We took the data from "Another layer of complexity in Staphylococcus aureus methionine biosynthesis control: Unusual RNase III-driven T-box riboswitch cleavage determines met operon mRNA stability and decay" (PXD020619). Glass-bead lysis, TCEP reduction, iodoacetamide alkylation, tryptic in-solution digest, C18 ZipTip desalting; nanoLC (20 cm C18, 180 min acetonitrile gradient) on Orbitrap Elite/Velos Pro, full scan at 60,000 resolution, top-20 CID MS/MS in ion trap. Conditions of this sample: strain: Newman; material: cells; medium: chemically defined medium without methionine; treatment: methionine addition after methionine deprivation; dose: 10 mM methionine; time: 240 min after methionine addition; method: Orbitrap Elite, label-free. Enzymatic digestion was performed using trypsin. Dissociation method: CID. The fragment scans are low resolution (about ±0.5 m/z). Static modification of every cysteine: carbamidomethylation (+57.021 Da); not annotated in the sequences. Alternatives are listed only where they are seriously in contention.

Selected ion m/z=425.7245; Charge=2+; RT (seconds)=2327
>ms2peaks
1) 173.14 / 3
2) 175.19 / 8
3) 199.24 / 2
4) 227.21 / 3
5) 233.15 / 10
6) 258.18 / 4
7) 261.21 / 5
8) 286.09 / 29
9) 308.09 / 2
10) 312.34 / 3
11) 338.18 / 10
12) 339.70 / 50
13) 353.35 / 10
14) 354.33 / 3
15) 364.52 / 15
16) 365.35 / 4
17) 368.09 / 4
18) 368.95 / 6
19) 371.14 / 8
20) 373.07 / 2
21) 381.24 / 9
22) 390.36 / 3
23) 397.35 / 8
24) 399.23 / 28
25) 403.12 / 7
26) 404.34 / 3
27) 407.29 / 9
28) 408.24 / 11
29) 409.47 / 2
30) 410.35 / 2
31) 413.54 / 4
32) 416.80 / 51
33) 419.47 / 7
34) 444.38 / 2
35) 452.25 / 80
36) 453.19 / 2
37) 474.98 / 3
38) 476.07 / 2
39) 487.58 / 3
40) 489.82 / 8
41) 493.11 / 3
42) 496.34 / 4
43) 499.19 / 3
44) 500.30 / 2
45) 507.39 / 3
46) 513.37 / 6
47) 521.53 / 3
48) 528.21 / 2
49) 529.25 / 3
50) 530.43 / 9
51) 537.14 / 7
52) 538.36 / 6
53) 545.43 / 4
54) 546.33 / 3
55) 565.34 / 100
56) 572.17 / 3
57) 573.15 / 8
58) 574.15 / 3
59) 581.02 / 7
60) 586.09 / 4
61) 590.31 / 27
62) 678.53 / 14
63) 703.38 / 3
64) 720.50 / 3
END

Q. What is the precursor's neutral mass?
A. Result 849.434 Da; calc: (m/z − 1.00728) × 2.

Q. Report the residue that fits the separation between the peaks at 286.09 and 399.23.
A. The two peaks differ by 113.14; this matches leucine or isoleucine (L/I), residue mass 113.08.

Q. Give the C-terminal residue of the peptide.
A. That is arginine (R).

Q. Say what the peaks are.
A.
175.19	y1 +R
338.18	y2 +Y
452.25	y3 +N
565.34	y4 +I
678.53	y5 +I
339.70	y5++
397.35	y6++ +D
173.14	b2 +GD
286.09	b3 +I
399.23	b4 +I
513.37	b5 +N
381.24	b4-H2O
496.34	b5-NH3
258.18	a3
416.80	prec-H2O++
453.19	y3 isotope

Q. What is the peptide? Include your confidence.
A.
1. GDIINYR (confidence 0.99)

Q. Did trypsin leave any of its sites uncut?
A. None present.

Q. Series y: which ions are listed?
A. y1, y2, y3, y4, y5 and y6.

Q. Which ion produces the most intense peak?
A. The peak at m/z 565.34 is y4: the last 4 residues (INYR), charge 1+.

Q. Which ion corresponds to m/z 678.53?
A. The peak at m/z 678.53 is the ion y5, which here means the last 5 residues (IINYR), charge 1+.